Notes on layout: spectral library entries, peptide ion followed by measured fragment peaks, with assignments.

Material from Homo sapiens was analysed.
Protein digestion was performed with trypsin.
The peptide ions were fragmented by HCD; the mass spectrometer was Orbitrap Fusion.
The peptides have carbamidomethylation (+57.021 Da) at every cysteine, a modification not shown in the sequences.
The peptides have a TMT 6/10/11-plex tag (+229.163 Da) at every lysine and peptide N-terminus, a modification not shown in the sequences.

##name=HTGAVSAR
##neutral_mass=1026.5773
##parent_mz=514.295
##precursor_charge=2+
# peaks
(155.125,8.44)
(156.123,6.05)
(157.131,7.01)
(158.092,29.46) (y1-NH3)
(158.129,4.81)
(159.077,10.36) (internal TG)
(159.133,9.95)
(163.679,5.20)
(173.149,14.60)
(175.119,84.03) (y1)
(175.155,10.04)
(178.274,5.11)
(182.083,4.59)
(185.093,4.75)
(186.153,9.77)
(186.372,7.23)
(188.160,13.18)
(226.255,15.12)
(226.285,15.11)
(229.129,14.46) (y2-NH3)
(229.164,5.05)
(230.113,15.69) (internal TGA)
(230.170,100.00) (intact tag)
(241.140,5.94)
(246.156,10.22) (y2)
(248.181,5.54)
(254.148,6.91)
(263.152,11.18)
(284.674,8.67)
(298.671,24.25) (b4++)
(316.161,18.24) (y3-NH3)
(333.188,8.84) (y3)
(334.207,20.35)
(339.233,17.18) (a1)
(348.206,9.01) (b5++)
(352.243,5.12)
(367.227,29.25) (b1)
(382.715,14.89) (b6-H2O++)
(391.721,6.14) (b6++)
(468.278,7.38) (b2)
(492.280,14.48)
(505.286,21.11) (precursor-H2O++)
(525.296,11.50) (b3)
(560.311,23.93) (y6)
(568.337,5.97) (a4)
(596.333,50.56) (b4)
(606.289,5.31)
(617.328,6.39)
(643.334,5.78)
(661.359,59.35) (y7)
(667.414,9.29)
(695.404,20.79) (b5)
(764.425,13.25) (b6-H2O)
(782.432,17.43) (b6)
(798.429,34.31)
(835.450,7.03) (b7-H2O)
(852.428,11.73)
(853.451,11.86)
(855.446,15.14)
(856.435,5.97)
(869.456,63.55)
(872.467,70.93)
END
Confidence: 99%

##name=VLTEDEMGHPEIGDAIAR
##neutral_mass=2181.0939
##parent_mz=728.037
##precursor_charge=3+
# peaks
(122.072,3.29)
(158.092,5.23) (y1-NH3)
(167.092,20.02) (internal GH-CO)
(175.118,24.57) (y1)
(195.087,5.57) (internal GH)
(197.128,4.35)
(199.107,12.26) (internal PE-CO)
(226.257,5.88)
(227.102,20.43) (internal PE)
(229.130,5.55) (y2-NH3)
(230.169,34.23) (intact tag)
(246.157,3.53) (y2)
(248.181,7.21)
(298.135,3.78)
(301.243,9.42) (a1)
(317.201,7.86)
(329.237,20.45) (b1)
(333.186,4.81)
(340.187,4.33) (internal PEI)
(357.177,3.80) (internal IGDA)
(376.274,7.75)
(430.277,42.63) (y4)
(442.322,14.45) (b2)
(452.762,3.45)
(471.259,4.10) (y9++)
(484.277,4.18)
(487.306,20.30)
(505.239,3.01)
(512.234,6.43) (internal PEIGD)
(543.370,11.21) (b3)
(555.283,3.02)
(572.395,13.82)
(583.279,3.99)
(600.390,37.33)
(602.321,16.10) (y6)
(603.332,3.49)
(607.308,9.05)
(615.361,5.59)
(617.417,19.87)
(621.301,5.06) (b9++)
(644.419,3.41) (a4)
(672.409,20.02) (b4)
(690.427,4.86)
(700.453,21.04)
(701.419,3.31)
(711.912,4.15)
(715.408,26.90) (y7)
(725.900,9.38)
(787.437,35.47) (b5)
(824.476,3.44)
(844.450,16.35) (y8)
(876.930,3.78)
(888.479,5.80) (a6)
(916.481,36.60) (b6)
(918.496,3.41)
(924.483,3.61) (y9-NH3)
(941.502,100.00) (y9)
(1019.540,4.16)
(1047.519,16.22) (b7)
(1076.542,5.05) (a8)
(1104.542,37.96) (b8)
(1135.581,4.79) (y11)
(1213.619,4.09)
(1241.617,4.64)
END
Confidence: 99%